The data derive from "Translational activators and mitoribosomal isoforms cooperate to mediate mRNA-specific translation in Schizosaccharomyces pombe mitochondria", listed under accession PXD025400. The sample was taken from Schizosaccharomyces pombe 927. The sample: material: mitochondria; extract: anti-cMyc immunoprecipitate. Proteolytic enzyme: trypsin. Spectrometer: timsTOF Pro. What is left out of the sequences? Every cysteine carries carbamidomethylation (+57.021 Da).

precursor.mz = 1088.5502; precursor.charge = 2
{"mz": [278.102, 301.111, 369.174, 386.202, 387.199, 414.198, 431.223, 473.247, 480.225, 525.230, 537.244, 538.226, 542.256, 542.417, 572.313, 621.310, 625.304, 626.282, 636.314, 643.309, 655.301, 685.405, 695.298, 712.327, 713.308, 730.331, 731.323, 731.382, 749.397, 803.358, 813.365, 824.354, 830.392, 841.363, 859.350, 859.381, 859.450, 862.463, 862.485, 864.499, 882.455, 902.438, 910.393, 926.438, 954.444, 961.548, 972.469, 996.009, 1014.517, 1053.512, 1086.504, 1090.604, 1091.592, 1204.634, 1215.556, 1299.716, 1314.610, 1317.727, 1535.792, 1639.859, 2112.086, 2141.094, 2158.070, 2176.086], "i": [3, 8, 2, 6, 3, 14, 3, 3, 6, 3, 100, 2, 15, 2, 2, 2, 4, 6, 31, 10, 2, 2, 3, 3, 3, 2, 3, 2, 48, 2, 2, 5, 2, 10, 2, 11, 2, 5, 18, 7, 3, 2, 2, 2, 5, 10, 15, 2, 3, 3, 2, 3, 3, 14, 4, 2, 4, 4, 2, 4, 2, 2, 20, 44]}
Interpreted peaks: 301.111 (b3); 386.202 (a4); 414.198 (b4); 473.247 (y5-CH4SO); 480.225 (y4); 525.230 (b5-NH3); 537.244 (y5); 542.256 (b5); 572.313 (y6-CH4SO); 625.304 (b6-H2O); 626.282 (b6-NH3); 636.314 (y6); 643.309 (b6); 712.327 (b7-H2O); 713.308 (b7-NH3); 730.331 (b7); 731.382 (y7-H2O); 749.397 (y7); 841.363 (b8-H2O); 859.381 (b8); 862.485 (y8); 954.444 (b9-H2O); 961.548 (y9); 972.469 (b9); 1086.504 (b10); 1090.604 (y10); 1204.634 (y11); 1215.556 (b11); 1299.716 (y12-H2O); 1314.610 (b12); 1317.727 (y12); 1639.859 (b15); 2176.086 (precursor)
Match: DANLQTSEINEVILVGGM(ox)TR
Probability correct: 0.99
Next best: none
Share of listed intensity explained: 81%
Backbone bonds with an ion: 14 of 19
Protein's organism: Schizosaccharomyces pombe
Measured neutral mass: 2175.086 Da